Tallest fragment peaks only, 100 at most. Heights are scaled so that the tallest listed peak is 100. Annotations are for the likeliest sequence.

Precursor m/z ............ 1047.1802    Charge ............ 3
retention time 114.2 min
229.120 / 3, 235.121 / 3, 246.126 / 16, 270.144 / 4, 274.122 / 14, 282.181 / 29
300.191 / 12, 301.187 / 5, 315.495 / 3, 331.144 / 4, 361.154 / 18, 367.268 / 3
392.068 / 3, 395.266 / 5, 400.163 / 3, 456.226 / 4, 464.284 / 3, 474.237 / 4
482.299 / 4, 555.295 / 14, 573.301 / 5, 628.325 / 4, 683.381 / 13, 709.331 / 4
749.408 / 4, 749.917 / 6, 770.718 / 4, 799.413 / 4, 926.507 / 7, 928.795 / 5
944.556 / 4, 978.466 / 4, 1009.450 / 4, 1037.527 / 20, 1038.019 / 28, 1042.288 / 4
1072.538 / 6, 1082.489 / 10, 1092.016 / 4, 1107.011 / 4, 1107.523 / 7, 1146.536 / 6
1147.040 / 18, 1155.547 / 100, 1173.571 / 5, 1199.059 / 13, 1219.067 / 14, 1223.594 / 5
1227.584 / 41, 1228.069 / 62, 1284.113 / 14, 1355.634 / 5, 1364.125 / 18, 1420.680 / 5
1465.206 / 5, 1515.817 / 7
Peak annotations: y4 555.295 | y5 +K 683.381 | y7 +KD 926.507 | y17^2 1107.011 | y18^2 +P 1155.547 | y19^2 +S 1199.059 | y20^2 +G 1227.584 | y21^2 +I 1284.113 | y22^2 +C(cam) 1364.125 | y23^2 +I 1420.680 | b3 +IVS 300.191 | b5 +IC(cam) 573.301 | y18-18^2 1146.536 | y18-17^2 1147.040 | y20-17^2 1219.067 | y22-17^2 1355.634 | b3-18 282.181 | b4-18 395.266 | int(IC(cam)-28) 246.126 | int(IC(cam)) 274.122 | int(C(cam)IG) 331.144 | int(SIC(cam)) 361.154 | int(SIC(cam)I) 474.237
Proposed peptide: IVSIC(cam)IGSPPANFTWEYYDKDKNFFK
Posterior probability: 0.90
Other candidates: none found
Chemical formula: C148H211N33O41S
Explained intensity: 61%
Backbone bonds with an ion: 10 of 25
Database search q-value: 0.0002
From protein: Bleomycin hydrolase (NEMVEDRAFT_v1g86594, A7RM23)
Residues: 222-247
Protein's organism: Nematostella vectensis

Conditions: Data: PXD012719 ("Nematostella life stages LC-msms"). Derived from Nematostella vectensis. Cleavage enzyme: trypsin. Data were collected with HCD fragmentation on Q Exactive.